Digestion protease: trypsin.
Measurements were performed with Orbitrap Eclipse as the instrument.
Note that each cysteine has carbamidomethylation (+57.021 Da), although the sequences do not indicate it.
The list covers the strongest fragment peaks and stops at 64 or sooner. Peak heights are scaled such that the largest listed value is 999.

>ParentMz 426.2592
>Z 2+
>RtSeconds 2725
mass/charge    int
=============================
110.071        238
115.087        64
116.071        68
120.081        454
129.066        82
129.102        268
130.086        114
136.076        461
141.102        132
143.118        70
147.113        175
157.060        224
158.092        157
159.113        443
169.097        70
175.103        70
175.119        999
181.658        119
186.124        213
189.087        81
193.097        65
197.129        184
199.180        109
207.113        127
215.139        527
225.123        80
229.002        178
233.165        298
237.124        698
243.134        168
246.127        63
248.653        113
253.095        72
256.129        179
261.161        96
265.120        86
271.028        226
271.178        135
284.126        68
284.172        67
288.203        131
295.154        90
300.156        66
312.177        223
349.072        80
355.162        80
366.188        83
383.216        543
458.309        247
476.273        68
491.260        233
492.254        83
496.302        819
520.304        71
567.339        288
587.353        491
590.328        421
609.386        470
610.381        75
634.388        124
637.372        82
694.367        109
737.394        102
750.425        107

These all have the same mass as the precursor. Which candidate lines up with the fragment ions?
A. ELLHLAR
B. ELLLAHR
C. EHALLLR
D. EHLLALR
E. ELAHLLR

Choice B, ELLLAHR.

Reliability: 0.99
Ions assigned:
175.119 y1
496.302 y4
383.216 y3
215.139 a2
609.386 y5
110.071 imm(H)
312.177 y2
243.134 b2
158.092 y1-NH3
248.653 y4 2+
295.154 y2-NH3
366.188 y3-NH3
225.123 b2-H2O